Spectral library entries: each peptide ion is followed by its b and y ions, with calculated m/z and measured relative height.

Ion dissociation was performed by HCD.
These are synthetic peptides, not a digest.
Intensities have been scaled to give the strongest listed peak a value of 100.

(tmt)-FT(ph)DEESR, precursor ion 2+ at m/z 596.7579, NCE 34
175.119 25 "y(1)"
262.151 100 "y(2)"
377.239 15 "b(1)"
391.194 19 "y(3)"
520.236 53 "y(4)"
558.253 7 "b(2)"
635.263 34 "y(5)"
673.280 13 "b(3)"
802.322 7 "b(4)"
931.365 14 "b(5)"
1018.397 1 "b(6)"

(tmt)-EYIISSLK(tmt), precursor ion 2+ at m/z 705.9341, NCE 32
359.213 86 "b(1)"
376.276 57 "y(1)"
489.360 29 "y(2)"
522.276 86 "b(2)"
576.392 29 "y(3)"
635.360 100 "b(3)"
663.424 100 "y(4)"
748.444 71 "b(4)"
776.508 86 "y(5)"
835.476 29 "b(5)"
889.592 43 "y(6)"
922.508 14 "b(6)"
1052.655 43 "y(7)"

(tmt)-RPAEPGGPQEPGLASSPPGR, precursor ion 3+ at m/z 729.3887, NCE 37
175.119 11 "y(1)"
213.627 2 "y(4)^2"
277.684 2 "b(3)^2"
329.193 5 "y(3)"
342.206 13 "b(4)^2"
386.271 10 "b(1)"
390.732 4 "b(5)^2"
419.243 4 "b(6)^2"
426.246 28 "y(4)"
447.753 17 "b(7)^2"
469.756 11 "y(10)^2"
496.280 16 "b(8)^2"
513.278 15 "y(5)"
554.361 2 "b(3)"
560.309 56 "b(9)^2"
600.310 29 "y(6)"
624.830 67 "b(10)^2"
646.833 1 "y(13)^2"
671.347 35 "y(7)"
673.357 8 "b(11)^2"
683.404 17 "b(4)"
701.867 19 "b(12)^2"
752.381 2 "y(16)^2"
758.409 10 "b(13)^2"
780.457 1 "b(5)"
784.431 10 "y(8)"
793.928 6 "b(14)^2"
837.478 8 "b(6)"
841.453 25 "y(9)"
880.960 2 "b(16)^2"
894.500 20 "b(7)"
938.505 100 "y(10)"
1067.548 11 "y(11)"
1119.611 7 "b(9)"
1195.607 3 "y(12)"
1248.653 18 "b(10)"
1292.659 2 "y(13)"
1349.681 2 "y(14)"
1406.702 1 "y(15)"
1503.755 4 "y(16)"

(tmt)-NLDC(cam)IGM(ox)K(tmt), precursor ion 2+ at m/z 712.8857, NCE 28
344.213 35 "b(1)"
376.276 24 "y(1)"
457.297 25 "b(2)"
523.311 4 "y(2)"
572.324 100 "b(3)"
580.333 22 "y(3)"
693.417 6 "y(4)"
732.355 20 "b(4)"
845.439 20 "b(5)"
853.447 39 "y(5)"
902.460 7 "b(6)"
968.474 8 "y(6)"
1049.496 4 "b(7)"
1081.558 4 "y(7)"

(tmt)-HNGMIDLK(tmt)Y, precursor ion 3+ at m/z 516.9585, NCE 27
182.081 7 "y(1)"
241.140 5 "b(2)^2"
269.650 71 "b(3)^2"
335.171 38 "b(4)^2"
367.229 6 "b(1)"
391.713 17 "b(5)^2"
440.771 1 "y(5)^2"
449.226 100 "b(6)^2"
481.272 3 "b(2)"
505.768 7 "b(7)^2"
538.294 26 "b(3)"
539.339 70 "y(2)"
652.423 39 "y(3)"
669.334 81 "b(4)"
684.397 7 "b(8)^2"
767.450 98 "y(4)"
782.418 10 "b(5)"
880.534 29 "y(5)"
897.445 20 "b(6)"
1011.575 2 "y(6)"

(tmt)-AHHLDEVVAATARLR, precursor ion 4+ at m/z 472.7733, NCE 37
175.119 19 "y(1)"
219.637 2 "b(2)^2"
288.166 31 "b(3)^2"
288.203 4 "y(2)"
301.207 26 "b(1)"
344.217 3 "y(6)^2"
344.708 6 "b(4)^2"
379.735 7 "y(7)^2"
402.222 20 "b(5)^2"
429.269 15 "y(8)^2"
438.266 100 "b(2)"
444.304 10 "y(3)"
466.743 19 "b(6)^2"
478.804 16 "y(9)^2"
484.276 12 "y(13)^3"
515.341 2 "y(4)"
516.277 9 "b(7)^2"
543.325 30 "y(10)^2"
565.811 2 "b(8)^2"
575.325 13 "b(3)"
600.838 58 "y(11)^2"
601.330 41 "b(9)^2"
616.389 4 "y(5)"
657.380 34 "y(12)^2"
687.426 5 "y(6)"
688.409 2 "b(4)"
725.910 3 "y(13)^2"
758.463 7 "y(7)"
857.532 4 "y(8)"

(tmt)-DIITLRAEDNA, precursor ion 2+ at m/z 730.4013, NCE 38
204.098 5 "y(2)"
319.125 1 "y(3)"
345.197 100 "b(1)"
458.281 46 "b(2)"
471.303 14 "b(6)^2"
506.821 1 "b(7)^2"
571.365 47 "b(3)"
628.856 42 "b(9)^2"
672.413 33 "b(4)"
675.306 3 "y(6)"
685.878 3 "b(10)^2"
785.497 9 "b(5)"
788.390 3 "y(7)"
889.437 5 "y(8)"
1002.521 5 "y(9)"
1115.605 12 "y(10)"